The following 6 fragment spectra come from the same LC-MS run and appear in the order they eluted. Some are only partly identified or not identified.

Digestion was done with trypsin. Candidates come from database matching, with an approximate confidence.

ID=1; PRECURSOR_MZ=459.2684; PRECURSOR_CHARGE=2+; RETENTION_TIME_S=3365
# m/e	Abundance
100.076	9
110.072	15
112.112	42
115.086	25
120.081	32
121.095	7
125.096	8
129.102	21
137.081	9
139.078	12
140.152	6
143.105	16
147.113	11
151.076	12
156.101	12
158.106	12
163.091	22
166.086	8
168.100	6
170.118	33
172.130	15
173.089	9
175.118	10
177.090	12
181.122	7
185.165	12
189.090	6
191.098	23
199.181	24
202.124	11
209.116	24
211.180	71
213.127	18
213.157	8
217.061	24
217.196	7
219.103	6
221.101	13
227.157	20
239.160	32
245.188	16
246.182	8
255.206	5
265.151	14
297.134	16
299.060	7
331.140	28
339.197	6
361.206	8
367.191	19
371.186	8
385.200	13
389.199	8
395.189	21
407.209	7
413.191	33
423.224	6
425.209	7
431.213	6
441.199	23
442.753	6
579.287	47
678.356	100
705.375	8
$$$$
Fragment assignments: none made
Best match: unidentified

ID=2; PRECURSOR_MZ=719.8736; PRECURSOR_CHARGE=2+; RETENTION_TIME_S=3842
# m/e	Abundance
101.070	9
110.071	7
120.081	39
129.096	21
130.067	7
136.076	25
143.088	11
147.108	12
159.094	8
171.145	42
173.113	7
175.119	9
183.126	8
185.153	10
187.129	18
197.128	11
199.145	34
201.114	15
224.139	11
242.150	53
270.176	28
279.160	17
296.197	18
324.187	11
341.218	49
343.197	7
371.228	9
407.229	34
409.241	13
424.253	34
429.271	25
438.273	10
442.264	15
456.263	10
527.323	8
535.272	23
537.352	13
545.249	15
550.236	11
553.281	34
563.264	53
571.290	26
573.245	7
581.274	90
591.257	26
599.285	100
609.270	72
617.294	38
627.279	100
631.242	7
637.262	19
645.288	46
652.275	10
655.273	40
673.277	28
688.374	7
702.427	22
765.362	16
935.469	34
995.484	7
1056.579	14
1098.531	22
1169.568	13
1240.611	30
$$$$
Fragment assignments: 652.275 (y5); 765.362 (y6 +L); 935.469 (y8 +GL); 1098.531 (y9 +Y); 1169.568 (y10 +A); 1240.611 (y11 +A); 199.145 (b2 +VV); 341.218 (b4 +AA); 101.070 (imm Q); 136.076 (imm Y)
Best match: VVAAYGLLQDMMK, good

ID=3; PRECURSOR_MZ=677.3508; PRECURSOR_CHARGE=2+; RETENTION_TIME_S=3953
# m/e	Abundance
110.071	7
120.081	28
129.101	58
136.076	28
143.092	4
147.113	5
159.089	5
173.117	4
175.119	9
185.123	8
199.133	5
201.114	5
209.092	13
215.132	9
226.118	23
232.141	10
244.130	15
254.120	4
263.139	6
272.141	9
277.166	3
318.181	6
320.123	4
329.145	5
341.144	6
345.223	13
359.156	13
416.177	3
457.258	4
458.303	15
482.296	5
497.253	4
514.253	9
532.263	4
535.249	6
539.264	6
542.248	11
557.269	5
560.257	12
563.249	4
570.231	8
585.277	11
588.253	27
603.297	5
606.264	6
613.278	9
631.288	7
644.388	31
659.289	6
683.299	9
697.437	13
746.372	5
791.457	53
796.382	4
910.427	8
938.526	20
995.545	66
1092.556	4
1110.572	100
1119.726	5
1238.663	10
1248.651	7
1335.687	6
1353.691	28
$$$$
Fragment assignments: 175.119 (y1 +R); 232.141 (y2 +G); 345.223 (y3 +L); 644.388 (y5 +WI); 791.457 (y6 +F); 938.526 (y7 +F); 995.545 (y8 +G); 1110.572 (y9 +D); 1238.663 (y10 +K); 244.130 (b2 +DK); 359.156 (b3 +D); 416.177 (b4 +G); 563.249 (b5 +F); 1092.556 (y9-H2O); 226.118 (b2-H2O); 341.144 (b3-H2O); 535.249 (a5); 1353.691 (parent); 320.123 (internal-DGF); 120.081 (imm F); 159.089 (imm W)
Best match: DKDGFFWILGR, firm

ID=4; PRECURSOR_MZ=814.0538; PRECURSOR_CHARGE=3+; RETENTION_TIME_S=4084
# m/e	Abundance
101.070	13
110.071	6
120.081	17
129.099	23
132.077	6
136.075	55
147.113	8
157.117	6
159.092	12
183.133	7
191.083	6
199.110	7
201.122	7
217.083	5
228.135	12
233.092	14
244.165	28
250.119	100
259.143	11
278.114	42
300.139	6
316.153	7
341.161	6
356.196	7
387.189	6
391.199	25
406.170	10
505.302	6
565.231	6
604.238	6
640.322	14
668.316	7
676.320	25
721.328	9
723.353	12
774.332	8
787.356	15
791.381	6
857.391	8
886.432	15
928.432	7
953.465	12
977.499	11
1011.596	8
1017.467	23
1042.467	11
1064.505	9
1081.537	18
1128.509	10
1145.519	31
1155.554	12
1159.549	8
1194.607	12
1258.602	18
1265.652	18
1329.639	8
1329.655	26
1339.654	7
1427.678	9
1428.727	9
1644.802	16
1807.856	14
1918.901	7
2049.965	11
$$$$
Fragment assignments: 147.113 (y1 +K); 244.165 (y2 +P); 640.322 (y5 +HMQ); 787.356 (y6 +M(ox)); 886.432 (y7 +V); 1017.467 (y8 +M); 1145.519 (y9 +Q); 1258.602 (y10 +I); 1329.655 (y11 +A); 1428.727 (y12 +V); 1644.802 (y14 +SE); 1807.856 (y15 +Y); 2049.965 (y17 +NQ); 278.114 (b2 +NY); 391.199 (b3 +I); 953.465 (y8-CH4SO); 1128.509 (y9-NH3); 1194.607 (y10-CH4SO); 1265.652 (y11-CH4SO); 1918.901 (y16-NH3); 250.119 (a2); 217.083 (internal-SE); 228.135 (internal-IN); 316.153 (internal-SEV); 356.196 (internal-INQ); 387.189 (internal-SEVA); 406.170 (internal-NQY); 101.070 (imm Q); 110.071 (imm H); 136.075 (imm Y)
Best match: NYINQYSEVAIQMVM(ox)HMQPK, good; alternatively NYINQYSEVAIQMVMHM(ox)QPK, speculative

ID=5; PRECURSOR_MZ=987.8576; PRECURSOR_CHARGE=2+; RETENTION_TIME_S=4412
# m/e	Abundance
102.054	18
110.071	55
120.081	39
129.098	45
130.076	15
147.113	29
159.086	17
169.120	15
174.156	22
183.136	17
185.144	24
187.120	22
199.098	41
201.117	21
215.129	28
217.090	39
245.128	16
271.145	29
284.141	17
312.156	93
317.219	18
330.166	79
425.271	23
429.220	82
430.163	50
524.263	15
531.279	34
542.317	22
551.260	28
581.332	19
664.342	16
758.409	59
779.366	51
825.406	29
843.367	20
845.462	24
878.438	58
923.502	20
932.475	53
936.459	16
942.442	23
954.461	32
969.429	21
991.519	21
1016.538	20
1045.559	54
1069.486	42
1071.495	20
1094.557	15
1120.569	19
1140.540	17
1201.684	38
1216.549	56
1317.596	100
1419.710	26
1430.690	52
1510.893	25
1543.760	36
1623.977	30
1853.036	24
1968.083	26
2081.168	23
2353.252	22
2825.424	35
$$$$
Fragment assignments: none made
Best match: no reliable match

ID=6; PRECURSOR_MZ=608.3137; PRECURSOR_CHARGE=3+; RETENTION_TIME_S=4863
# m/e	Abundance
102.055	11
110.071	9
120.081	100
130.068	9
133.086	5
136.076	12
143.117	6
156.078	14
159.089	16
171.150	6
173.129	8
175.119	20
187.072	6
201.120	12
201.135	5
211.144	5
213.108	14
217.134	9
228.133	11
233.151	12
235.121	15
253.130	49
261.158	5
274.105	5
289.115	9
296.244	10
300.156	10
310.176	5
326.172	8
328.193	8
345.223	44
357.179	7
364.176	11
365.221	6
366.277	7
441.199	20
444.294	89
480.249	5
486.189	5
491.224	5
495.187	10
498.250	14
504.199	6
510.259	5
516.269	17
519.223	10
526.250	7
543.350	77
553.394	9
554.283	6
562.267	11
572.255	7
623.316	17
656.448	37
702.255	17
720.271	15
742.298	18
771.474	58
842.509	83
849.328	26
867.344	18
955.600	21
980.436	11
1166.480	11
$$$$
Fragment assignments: none made
Best match: unassigned